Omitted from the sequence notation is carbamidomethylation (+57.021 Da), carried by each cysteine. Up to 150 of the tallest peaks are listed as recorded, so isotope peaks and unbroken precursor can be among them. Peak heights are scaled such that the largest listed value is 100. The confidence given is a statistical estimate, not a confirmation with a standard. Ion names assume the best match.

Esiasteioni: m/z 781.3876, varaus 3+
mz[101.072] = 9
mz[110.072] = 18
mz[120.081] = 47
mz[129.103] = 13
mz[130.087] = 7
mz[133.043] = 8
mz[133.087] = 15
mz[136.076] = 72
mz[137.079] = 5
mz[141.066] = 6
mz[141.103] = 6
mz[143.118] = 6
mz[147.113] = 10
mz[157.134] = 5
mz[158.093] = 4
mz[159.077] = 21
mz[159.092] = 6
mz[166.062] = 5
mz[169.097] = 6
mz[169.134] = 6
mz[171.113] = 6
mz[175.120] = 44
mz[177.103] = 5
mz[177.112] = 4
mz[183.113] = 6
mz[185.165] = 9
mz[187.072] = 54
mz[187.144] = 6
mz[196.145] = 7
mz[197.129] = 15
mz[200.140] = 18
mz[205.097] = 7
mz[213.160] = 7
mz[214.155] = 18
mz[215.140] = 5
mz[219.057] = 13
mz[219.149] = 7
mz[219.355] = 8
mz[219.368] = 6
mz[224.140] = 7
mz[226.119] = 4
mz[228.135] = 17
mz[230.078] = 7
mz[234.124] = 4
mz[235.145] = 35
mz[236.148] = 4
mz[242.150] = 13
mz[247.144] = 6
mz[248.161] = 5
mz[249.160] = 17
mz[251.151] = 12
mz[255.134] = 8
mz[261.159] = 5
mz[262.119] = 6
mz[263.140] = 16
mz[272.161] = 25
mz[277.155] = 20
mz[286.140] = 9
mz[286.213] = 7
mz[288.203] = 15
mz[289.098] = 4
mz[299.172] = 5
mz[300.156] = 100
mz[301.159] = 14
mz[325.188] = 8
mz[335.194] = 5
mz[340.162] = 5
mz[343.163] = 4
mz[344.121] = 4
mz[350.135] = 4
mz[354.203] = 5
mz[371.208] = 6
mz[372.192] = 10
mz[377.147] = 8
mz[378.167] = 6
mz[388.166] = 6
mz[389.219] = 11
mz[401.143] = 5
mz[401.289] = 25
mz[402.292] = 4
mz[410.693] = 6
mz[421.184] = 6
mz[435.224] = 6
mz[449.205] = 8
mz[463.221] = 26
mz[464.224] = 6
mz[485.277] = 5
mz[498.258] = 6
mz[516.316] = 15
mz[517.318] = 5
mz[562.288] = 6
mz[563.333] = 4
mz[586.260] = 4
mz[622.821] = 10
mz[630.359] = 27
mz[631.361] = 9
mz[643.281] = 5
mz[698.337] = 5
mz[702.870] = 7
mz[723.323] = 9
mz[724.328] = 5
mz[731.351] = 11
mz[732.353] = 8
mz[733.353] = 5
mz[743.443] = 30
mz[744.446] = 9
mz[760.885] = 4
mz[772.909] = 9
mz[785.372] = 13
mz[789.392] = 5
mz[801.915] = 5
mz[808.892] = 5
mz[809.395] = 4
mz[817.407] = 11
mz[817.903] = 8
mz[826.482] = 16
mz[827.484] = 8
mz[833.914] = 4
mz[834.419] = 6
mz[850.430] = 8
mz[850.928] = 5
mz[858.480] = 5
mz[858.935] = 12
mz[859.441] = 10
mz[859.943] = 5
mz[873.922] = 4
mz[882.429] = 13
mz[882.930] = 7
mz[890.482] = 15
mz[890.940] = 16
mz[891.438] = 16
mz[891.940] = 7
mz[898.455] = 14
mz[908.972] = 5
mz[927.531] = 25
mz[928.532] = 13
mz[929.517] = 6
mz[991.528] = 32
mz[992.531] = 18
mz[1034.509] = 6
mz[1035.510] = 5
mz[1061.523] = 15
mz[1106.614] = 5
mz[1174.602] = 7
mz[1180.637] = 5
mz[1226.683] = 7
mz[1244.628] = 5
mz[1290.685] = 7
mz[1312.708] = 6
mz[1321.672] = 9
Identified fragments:
300.156,b3
136.076,immonium Y
187.072,b2
120.081,immonium F
175.120,y1
235.145,int(YV-CO)
991.528,y8
743.443,y6
630.359,y5
463.221,b4
401.289,y3
927.531,y8-CH4SO
272.161,a3
159.077,a2
277.155,int(IY)
200.140,int(LN-CO)
992.531,y8 isotope
228.135,int(LN)
249.160,int(IY-CO)
891.438,y15^2 isotope
890.940,y15^2
826.482,y7-CH4SO
263.140,int(YV)
516.316,y4
288.203,y2
890.482,y7
301.159,b3 isotope
928.532,y8-CH4SO isotope
882.429,y15-NH3^2
858.935,y15-CH4SO^2
817.407,y14^2
859.441,y15-CH4SO^2 isotope
631.361,y5 isotope
744.446,y6 isotope
827.484,y7-CH4SO isotope
817.903,y14^2 isotope
377.147,int(FGGD)
891.940,y15^2 2nd isotope
205.097,int(FG)
219.149,int(VF-CO)
1290.685,y10
702.870,y11^2
882.930,y15-NH3^2 isotope
230.078,int(DN)
1226.683,y10-CH4SO
464.224,b4 isotope
562.288,b5
435.224,a4
247.144,int(VF)
262.119,int(FGG)
137.079,immonium Y isotope
859.943,y15-CH4SO^2 2nd isotope
177.103,int(FG-CO)
808.892,y14-NH3^2
517.318,y4 isotope
402.292,y3 isotope
343.163,int(LND)
344.121,int(GGDN)
236.148,int(YV-CO) isotope
809.395,y14-NH3^2 isotope
158.093,y1-NH3
Peptide matches: {"DAIYVFGGDNGK[+114.0429]TM[+15.9949]LNDLLR": "99%"}
Molecular formula: C101H160N28O34S
Calculated mass: 2341.1372 Da
Error: +1.6 ppm
Source protein: Leucine-zipper-like transcriptional regulator 1 (LZTR1, Q8N653)
Precursor neutral mass: 2341.141 Da
Likely interfering peptide: QLFLYLSAEYSTK, 2+, precursor 781.91. Ions: y1 147.113, b2 242.150, y2 248.161, y3 335.194, b3 389.219, y4 498.258, y6 698.337, y7 785.372, y8 898.455, y9 1061.523, y10 1174.602, y11 1321.672

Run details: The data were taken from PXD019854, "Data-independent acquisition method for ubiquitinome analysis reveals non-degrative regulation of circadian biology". Species: Homo sapiens. Sample details: strain: U2OS; material: cells; treatment: MG132 (proteasome inhibitor); dose: 10 µM; time: 4 h; medium: DMEM with 10% fetal bovine serum; extract: diGly (K-ε-GG) antibody enrichment; fraction: pool P1. The digestion used trypsin. Instrument and fragmentation method: Q Exactive, HCD.